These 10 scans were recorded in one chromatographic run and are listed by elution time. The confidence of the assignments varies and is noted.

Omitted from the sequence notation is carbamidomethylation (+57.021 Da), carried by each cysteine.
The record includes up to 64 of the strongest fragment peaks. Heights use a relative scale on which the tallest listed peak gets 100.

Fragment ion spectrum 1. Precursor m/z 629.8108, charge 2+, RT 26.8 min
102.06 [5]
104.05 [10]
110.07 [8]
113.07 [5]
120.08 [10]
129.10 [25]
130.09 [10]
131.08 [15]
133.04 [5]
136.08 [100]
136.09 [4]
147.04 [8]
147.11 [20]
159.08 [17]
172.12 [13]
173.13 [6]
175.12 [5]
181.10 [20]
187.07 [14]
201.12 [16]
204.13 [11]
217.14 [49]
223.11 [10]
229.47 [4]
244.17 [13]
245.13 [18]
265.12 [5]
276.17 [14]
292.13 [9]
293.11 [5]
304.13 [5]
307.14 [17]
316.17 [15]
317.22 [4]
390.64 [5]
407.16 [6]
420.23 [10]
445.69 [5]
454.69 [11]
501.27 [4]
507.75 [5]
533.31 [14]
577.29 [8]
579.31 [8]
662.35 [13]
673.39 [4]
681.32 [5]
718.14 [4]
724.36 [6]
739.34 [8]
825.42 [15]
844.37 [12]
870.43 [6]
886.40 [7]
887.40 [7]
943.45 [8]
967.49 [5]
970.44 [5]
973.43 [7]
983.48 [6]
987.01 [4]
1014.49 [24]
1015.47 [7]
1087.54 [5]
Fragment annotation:
y1: 147.11
y2: 244.17
y6: 681.32
y7: 844.37
y8: 943.45
y9: 1014.49
y9(2+): 507.75
b2: 245.13
b3: 316.17
b9: 1015.47
y1-H2O: 129.10
y1-NH3: 130.09
a2: 217.14
Imm-M: 104.05
Imm-Y: 136.08
Peptide matches:
1) MIAVYETANPK, carrying a sodium ion in place of a proton (+21.982 Da) at an undetermined site (90%)

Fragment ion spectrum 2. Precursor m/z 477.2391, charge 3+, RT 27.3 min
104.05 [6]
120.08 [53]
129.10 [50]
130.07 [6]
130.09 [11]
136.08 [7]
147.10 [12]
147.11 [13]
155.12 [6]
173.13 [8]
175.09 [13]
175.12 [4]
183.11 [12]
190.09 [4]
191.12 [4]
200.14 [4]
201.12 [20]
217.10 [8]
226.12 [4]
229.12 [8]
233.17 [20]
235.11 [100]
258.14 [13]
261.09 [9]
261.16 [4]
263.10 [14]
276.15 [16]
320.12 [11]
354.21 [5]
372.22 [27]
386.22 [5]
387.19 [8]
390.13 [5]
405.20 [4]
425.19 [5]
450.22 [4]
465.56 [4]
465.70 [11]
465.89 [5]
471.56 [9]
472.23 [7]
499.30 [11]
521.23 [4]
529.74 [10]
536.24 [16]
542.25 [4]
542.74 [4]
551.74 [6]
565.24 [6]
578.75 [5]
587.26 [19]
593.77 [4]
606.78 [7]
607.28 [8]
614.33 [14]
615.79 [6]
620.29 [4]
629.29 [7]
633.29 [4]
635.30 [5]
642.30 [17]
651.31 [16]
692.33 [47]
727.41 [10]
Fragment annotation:
y1: 147.11
y4: 372.22
y5(2+): 263.10
y11(2+): 542.25
y12(2+): 615.79
y13(2+): 651.31
b2: 200.14
b10(2+): 529.74
b12(2+): 606.78
b13(2+): 642.30
y1-H2O: 129.10
y1-NH3: 130.09
y2-NH3: 201.12
y3-NH3: 258.14
y4-H2O: 354.21
b2-NH3: 183.11
b10-NH3(2+): 521.23
b13-H2O(2+): 633.29
precursor-NH3(3+): 471.56
int. PGA: 226.12
Imm-F: 120.08
b12(2+) isotope: 607.28
Peptide matches:
1) KAFSLTVTGDPGAK and a calcium ion in place of two protons (+37.947 Da), position not fixed by the fragments (90%)

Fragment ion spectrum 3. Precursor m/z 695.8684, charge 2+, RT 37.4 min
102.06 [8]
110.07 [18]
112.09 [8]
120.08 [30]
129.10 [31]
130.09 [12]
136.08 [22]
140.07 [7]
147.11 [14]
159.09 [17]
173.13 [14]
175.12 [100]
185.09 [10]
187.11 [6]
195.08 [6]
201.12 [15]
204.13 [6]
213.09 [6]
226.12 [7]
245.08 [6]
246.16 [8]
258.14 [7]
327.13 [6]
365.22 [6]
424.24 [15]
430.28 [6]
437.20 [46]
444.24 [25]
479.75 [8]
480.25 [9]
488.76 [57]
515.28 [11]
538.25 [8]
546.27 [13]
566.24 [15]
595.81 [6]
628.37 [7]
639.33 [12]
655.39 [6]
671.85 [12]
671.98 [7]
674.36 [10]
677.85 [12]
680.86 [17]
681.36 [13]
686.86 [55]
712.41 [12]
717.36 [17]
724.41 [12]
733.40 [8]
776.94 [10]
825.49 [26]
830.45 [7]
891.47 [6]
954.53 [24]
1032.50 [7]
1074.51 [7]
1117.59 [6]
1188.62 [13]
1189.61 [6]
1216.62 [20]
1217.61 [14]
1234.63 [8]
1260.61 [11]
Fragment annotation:
y1: 175.12
y2: 246.16
y4: 430.28
y6: 655.39
y7: 712.41
y8: 825.49
y9: 954.53
y10(2+): 546.27
y11(2+): 595.81
y12(2+): 639.33
b2: 201.12
b4: 437.20
b5: 566.24
b10: 1032.50
b12: 1216.62
y10-NH3: 1074.51
y12-NH3: 1260.61
a2: 173.13
a5: 538.25
a12: 1188.62
precursor-H2O(2+): 686.86
int. SV: 187.11
int. PQ: 226.12
Imm-E: 102.06
Imm-R-NH3: 112.09
Peptide matches:
1) ISVDEIGPQALAR plus a sodium ion in place of a proton (+21.982 Da), site not determined (90%)

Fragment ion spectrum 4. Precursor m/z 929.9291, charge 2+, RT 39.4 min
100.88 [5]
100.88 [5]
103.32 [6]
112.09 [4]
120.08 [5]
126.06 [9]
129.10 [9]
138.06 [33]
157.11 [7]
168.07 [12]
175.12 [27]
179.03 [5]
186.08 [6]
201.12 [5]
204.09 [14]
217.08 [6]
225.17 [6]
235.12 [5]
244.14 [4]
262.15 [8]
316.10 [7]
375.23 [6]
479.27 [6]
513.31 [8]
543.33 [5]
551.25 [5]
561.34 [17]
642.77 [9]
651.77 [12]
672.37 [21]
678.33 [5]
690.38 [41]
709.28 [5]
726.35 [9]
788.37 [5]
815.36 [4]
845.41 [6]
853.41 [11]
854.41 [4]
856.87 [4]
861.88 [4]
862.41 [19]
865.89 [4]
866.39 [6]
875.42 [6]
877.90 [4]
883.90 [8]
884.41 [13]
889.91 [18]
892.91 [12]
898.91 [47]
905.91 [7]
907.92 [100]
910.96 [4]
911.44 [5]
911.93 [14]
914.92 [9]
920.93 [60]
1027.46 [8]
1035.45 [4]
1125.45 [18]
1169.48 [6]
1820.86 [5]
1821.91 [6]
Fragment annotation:
y1: 175.12
y2: 262.15
y3: 375.23
y5: 561.34
y6: 690.38
y11(2+): 651.77
y12(2+): 709.28
y14(2+): 815.36
y15(2+): 865.89
b10: 1169.48
y1-H2O: 157.11
y2-H2O: 244.14
y5-H2O: 543.33
y6-H2O: 672.37
y7-NH3: 788.37
y11-H2O(2+): 642.77
y15-H2O(2+): 856.87
precursor-H2O(2+): 920.93
Imm-R-NH3: 112.09
y15(2+) isotope: 866.39
Peptide matches:
1) KTLVDEVCADESVLSR + a calcium ion in place of two protons (+37.947 Da) (site open) (90%)

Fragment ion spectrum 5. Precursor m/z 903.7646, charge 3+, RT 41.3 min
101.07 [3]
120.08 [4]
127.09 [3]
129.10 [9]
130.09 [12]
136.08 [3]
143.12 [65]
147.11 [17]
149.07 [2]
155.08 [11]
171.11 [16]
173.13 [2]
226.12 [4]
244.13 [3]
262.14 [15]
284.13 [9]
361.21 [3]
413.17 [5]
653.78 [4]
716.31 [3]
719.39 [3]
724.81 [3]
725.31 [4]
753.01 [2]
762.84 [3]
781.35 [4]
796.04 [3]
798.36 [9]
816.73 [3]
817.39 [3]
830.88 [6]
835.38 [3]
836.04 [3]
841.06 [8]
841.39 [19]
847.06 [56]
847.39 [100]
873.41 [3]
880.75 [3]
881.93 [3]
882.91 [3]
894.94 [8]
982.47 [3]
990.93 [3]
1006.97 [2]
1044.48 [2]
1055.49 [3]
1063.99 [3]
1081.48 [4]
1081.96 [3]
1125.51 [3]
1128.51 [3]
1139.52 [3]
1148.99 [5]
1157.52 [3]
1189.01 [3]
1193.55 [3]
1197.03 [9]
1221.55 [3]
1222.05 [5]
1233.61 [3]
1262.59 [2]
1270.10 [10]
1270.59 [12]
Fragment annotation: -
Peptide matches: not identified

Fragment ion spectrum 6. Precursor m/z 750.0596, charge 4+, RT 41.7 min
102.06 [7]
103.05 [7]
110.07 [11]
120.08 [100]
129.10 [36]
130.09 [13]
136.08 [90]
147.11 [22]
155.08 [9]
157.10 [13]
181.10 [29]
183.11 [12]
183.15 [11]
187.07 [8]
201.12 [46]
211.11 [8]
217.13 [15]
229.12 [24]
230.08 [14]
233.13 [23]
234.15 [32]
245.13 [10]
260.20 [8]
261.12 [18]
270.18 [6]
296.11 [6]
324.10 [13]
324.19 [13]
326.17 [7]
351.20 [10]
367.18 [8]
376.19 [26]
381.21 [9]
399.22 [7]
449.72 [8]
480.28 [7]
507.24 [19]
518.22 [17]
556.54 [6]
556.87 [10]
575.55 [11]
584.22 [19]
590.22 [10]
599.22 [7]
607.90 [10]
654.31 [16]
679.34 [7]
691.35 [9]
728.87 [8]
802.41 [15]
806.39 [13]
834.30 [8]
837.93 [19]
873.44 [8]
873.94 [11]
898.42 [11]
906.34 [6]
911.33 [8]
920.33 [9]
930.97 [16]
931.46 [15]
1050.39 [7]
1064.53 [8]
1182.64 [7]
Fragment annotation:
y1: 147.11
y2: 234.15
y5: 507.24
y6: 654.31
y7(2+): 376.19
y8: 898.42
y8(2+): 449.72
b2: 324.10
b14(2+): 834.30
b16(2+): 920.33
b18(2+): 1050.39
y1-H2O: 129.10
y1-NH3: 130.09
y7-H2O(2+): 367.18
b16-H2O(2+): 911.33
a2: 296.11
int. FP-CO: 217.13
int. PY-CO: 233.13
int. FP: 245.13
int. PY: 261.12
int. PFTGD: 518.22
Imm-H: 110.07
Imm-F: 120.08
Imm-Y: 136.08
Peptide matches:
1) YCTTLQYSDASSHDTAPYFPFTGDSK with a calcium ion in place of two protons (+37.947 Da); the site is not settled (40%)

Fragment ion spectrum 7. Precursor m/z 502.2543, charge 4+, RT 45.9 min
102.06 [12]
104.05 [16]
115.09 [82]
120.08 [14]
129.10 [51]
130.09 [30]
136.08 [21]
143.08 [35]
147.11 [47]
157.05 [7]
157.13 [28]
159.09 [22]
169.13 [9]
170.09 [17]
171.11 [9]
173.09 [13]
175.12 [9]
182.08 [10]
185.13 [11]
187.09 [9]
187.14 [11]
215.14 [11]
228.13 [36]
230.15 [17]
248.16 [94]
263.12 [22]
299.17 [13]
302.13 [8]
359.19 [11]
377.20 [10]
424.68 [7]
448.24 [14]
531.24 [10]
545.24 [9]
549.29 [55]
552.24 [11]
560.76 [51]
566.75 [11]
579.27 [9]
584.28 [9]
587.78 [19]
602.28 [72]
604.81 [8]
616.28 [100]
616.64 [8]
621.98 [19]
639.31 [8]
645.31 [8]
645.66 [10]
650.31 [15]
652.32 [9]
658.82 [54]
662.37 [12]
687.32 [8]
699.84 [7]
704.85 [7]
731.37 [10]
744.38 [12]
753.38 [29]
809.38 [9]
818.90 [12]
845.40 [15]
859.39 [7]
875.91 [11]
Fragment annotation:
y1: 147.11
y2: 248.16
y3: 377.20
y4: 448.24
y5: 549.29
y6: 662.37
y13(2+): 704.85
y14(2+): 753.38
y15(2+): 818.90
y16(2+): 875.91
b2: 143.08
y1-H2O: 129.10
y1-NH3: 130.09
y2-H2O: 230.15
y3-H2O: 359.19
y14-H2O(2+): 744.38
b7-NH3: 652.32
a2: 115.09
int. AIN: 299.17
int. TAE: 302.13
Imm-E: 102.06
Imm-M: 104.05
Peptide matches:
1) AAINMPAELGPQIITAETK with a calcium ion in place of two protons (+37.947 Da) (unlocalised) (90%)

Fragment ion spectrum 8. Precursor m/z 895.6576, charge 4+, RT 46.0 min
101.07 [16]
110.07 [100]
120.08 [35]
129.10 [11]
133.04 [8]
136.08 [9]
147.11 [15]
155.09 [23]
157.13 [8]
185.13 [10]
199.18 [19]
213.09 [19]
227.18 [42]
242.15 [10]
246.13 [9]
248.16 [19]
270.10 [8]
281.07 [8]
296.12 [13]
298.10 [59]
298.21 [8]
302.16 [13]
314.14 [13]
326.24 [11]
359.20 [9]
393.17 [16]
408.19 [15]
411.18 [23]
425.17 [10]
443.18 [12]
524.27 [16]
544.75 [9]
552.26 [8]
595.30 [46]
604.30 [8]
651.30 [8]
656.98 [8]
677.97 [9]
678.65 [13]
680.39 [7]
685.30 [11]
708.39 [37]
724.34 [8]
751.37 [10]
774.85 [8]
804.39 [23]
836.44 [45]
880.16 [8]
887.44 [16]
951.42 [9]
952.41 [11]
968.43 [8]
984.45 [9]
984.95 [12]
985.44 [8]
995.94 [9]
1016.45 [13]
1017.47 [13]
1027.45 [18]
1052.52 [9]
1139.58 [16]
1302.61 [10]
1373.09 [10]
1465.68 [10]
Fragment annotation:
y1: 147.11
y2: 248.16
y3: 408.19
y7: 804.39
y8: 951.42
y9(2+): 544.75
y18(2+): 1016.45
y18(3+): 677.97
b2: 298.10
b3: 411.18
b4: 524.27
b5: 595.30
b6: 708.39
b7: 836.44
b12(2+): 724.34
b13(2+): 774.85
b26(2+): 1465.68
y1-H2O: 129.10
b3-H2O: 393.17
a2: 270.10
a6: 680.39
int. LA-CO: 157.13
int. LA: 185.13
int. IL-CO: 199.18
int. IL: 227.18
int. IQ: 242.15
int. ILA: 298.21
Imm-Q: 101.07
Imm-H: 110.07
Imm-F: 120.08
Imm-C(cam): 133.04
Peptide matches:
1) HCILAIQPDTEFTPPELDASSFHM[+15.9949]GPELCTK + a sodium ion in place of a proton (+21.982 Da) (site open) (90%)

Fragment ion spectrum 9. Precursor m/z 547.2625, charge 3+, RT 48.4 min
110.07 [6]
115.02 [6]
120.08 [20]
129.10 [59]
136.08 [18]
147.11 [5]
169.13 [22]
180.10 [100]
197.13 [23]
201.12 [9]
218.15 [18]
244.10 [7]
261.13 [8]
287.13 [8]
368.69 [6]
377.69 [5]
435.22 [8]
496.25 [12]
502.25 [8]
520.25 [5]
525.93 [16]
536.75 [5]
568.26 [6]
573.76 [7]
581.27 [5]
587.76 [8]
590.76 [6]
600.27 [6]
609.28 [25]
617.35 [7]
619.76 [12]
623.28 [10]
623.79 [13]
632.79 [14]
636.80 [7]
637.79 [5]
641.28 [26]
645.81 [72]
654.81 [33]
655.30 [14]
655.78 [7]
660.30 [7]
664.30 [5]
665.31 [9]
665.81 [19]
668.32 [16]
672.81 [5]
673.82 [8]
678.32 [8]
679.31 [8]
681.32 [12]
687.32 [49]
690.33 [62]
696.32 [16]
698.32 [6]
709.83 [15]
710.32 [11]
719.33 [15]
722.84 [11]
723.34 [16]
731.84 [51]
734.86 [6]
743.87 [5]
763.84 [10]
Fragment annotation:
y2: 218.15
y6: 617.35
y10(2+): 581.27
y11(2+): 654.81
y12(2+): 690.33
y13(2+): 763.84
b2: 261.13
y2-NH3: 201.12
y11-H2O(2+): 645.81
y12-H2O(2+): 681.32
y13-CH4SO(2+): 731.84
b2-CH4SO: 197.13
precursor-CH4SO(3+): 525.93
int. SQA: 287.13
Imm-F: 120.08
Imm-Y: 136.08
Peptide matches:
1) LM[+15.9949]AFYETISQAIKA plus a calcium ion in place of two protons (+37.947 Da), site not determined (35%)

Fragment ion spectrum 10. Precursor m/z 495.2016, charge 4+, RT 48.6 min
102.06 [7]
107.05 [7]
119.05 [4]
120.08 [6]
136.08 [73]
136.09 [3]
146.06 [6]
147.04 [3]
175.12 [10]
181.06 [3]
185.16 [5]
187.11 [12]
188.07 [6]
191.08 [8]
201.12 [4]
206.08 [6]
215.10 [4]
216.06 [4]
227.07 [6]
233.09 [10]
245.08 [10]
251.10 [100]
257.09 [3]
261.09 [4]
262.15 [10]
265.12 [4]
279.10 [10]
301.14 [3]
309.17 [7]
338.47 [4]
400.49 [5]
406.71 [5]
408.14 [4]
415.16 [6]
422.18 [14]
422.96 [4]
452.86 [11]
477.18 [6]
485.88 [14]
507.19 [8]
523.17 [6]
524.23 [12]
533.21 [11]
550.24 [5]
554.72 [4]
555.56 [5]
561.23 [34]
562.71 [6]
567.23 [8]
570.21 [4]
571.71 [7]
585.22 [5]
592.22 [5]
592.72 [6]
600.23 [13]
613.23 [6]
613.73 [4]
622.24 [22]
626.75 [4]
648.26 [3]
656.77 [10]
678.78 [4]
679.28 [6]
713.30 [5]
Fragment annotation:
y1: 175.12
y2: 262.15
y3: 422.18
y4: 550.24
y5: 713.30
y8(2+): 571.71
y10(2+): 678.78
b2: 279.10
b3: 408.14
b4: 523.17
b5: 622.24
y4-NH3: 533.21
y8-H2O(2+): 562.71
y9-H2O(2+): 613.23
y9-NH3(2+): 613.73
b2-H2O: 261.09
a2: 251.10
int. DV-CO: 187.11
int. DV: 215.10
int. ED-H2O: 227.07
int. ED: 245.08
Imm-E: 102.06
Imm-Y: 136.08
y10(2+) isotope: 679.28
Peptide matches:
1) DYEDVITEVYYQCSR with a calcium ion in place of two protons (+37.947 Da) (unlocalised) (90%)

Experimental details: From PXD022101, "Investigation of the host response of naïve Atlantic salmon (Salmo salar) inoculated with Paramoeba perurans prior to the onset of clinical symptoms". The sample material stems from Salmo salar. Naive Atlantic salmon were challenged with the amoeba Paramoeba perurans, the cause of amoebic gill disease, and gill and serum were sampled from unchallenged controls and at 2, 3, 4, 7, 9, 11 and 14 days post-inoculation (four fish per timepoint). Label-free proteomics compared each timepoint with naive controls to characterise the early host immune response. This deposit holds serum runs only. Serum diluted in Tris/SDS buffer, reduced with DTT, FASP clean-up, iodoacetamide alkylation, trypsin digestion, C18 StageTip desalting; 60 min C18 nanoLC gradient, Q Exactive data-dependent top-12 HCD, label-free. Sample details: material: blood serum. Proteolysis was carried out with trypsin. Instrument: Q Exactive; fragmentation: HCD.